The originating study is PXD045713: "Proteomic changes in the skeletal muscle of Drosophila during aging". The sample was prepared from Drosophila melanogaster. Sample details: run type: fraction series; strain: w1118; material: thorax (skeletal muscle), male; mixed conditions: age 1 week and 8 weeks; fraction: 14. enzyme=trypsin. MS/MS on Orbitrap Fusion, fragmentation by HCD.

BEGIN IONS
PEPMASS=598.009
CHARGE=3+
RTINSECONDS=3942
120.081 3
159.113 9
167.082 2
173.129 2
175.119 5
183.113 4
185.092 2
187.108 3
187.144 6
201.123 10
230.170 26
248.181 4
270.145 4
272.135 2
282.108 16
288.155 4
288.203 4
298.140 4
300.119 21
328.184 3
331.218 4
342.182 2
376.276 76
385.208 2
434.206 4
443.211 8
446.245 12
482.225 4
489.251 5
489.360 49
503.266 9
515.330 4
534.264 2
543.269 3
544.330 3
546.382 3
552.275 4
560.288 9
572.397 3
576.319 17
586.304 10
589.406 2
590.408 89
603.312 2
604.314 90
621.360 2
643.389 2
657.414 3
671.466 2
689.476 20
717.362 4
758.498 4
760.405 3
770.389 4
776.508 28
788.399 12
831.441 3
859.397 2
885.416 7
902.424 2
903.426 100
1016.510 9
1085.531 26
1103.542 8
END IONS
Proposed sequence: (+229.16)-TDGTPSDISVTLK(+229.16) (99%)
PTMs: a TMT 6/10/11-plex tag on the N-terminus and a TMT 6/10/11-plex tag on K13; Theoretical neutral mass: 1791.0031 Da; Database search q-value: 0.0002; Observed mass: 1791.005 Da; Order taken from the database: P5-S6
Ion assignments:
mz,ion
159.11,SV-CO internal
167.08,PS-H2O internal
173.13,IS-CO internal
183.11,IS-H2O internal
185.09,PS internal
187.11,SV internal
201.12,IS internal
230.17,intact tag
270.15,SVT-H2O internal
282.11,PSD-H2O internal
288.16,SVT internal
300.12,PSD internal
331.22,b1
376.28,y1
446.25,b2
489.36,y2
503.27,b3
572.40,y3-H2O
576.32,a4
586.30,b4-H2O
590.41,y3
604.31,b4
671.47,y4-H2O
689.48,y4
758.50,y5-H2O
760.41,a6
770.39,b6-H2O
776.51,y5
788.40,b6
885.42,b7-H2O
903.43,b7
1016.51,b8
1085.53,b9-H2O
1103.54,b9